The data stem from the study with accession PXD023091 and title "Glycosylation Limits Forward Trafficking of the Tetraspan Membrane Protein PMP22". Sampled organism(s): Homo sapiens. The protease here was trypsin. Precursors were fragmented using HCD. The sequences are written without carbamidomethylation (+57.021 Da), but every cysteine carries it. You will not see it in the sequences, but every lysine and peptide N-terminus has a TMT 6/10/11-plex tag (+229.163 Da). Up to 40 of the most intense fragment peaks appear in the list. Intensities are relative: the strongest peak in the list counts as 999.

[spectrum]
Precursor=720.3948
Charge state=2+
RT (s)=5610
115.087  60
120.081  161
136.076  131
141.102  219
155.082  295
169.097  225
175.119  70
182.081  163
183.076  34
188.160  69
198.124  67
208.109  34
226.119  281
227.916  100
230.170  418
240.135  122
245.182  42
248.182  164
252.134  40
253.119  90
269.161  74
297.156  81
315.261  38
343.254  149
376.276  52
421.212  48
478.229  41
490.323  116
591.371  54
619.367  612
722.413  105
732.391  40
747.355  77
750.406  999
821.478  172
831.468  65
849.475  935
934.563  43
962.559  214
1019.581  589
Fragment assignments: y1 +Y 182.08; y2 +A 253.12; y4 +PA 421.21; y5 +G 478.23; b1 +L 343.25; b2 +F 490.32; b3 +E 619.37; b4 +M 750.41; b5 +V 849.48; b6 +L 962.56; b7 +G 1019.58; b4-18 732.39; b5-18 831.47; a1 315.26; a3 591.37; a4 722.41; a5 821.48; a6 934.56; internal PA-28 141.10; internal GP 155.08; internal PA 169.10; internal GPA 226.12; internal PAA 240.14; internal GPAA 297.16; immonium F 120.08; immonium Y 136.08; cleaved tag 230.17
Shortlist:
- LFEMVLGPAAY [0.99]
Mods: only the fixed ones
Chemical formula: C66[13C]4H107N12[15N]O17S
Monoisotopic mass: 1438.7733 Da
Cleavages seen: 9 of 10
From protein: MICOS complex subunit MIC60 (IMMT, Q16891)
Protein positions: 85-95
Cleavage: one end was not made by the enzyme
Residues whose order the peaks leave open: P8-A9